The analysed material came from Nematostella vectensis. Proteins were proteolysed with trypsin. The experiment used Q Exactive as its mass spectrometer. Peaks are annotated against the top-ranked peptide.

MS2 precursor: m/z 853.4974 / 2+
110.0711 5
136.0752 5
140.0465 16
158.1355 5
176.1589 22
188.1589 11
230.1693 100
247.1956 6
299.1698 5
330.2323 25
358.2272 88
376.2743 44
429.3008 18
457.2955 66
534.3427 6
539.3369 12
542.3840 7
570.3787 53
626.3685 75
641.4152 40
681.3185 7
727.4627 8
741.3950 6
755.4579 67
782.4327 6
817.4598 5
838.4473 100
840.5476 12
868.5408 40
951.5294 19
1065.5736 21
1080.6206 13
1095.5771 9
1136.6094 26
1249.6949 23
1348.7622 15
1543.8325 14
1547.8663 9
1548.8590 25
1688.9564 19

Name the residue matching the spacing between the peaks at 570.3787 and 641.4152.
The gap comes to 71.0365. The residue that fits is alanine (A), residue mass 71.0371.

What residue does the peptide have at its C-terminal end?
Lysine, i.e. K.

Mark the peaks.
y1 +K[TMT6plex]	376.2743
y2 +Y	539.3369
y3 +S	626.3685
y4 +D	741.3950
y5 +P	838.4473
y6 +L	951.5294
y7 +N	1065.5736
y8 +A	1136.6094
y9 +L	1249.6949
y10 +V	1348.7622
b1 +[TMT6plex]-Q	358.2272
b2 +V	457.2955
b3 +L	570.3787
b4 +A	641.4152
b5 +N	755.4579
b6 +L	868.5408
b8 +PD	1080.6206
a1	330.2323
a2	429.3008
a3	542.3840
a5	727.4627
a6	840.5476
internal LAN	299.1698
imm(Y)	136.0752
cleaved tag	230.1693

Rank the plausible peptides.
[TMT6plex]-QVLANLPDSYK[TMT6plex] (0.99)

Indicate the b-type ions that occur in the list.
b1, b2, b3, b4, b5, b6 and b8.

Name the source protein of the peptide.
Small ribosomal subunit protein uS10m (NEMVEDRAFT_v1g206833, A7S4U9), residues 111 to 121.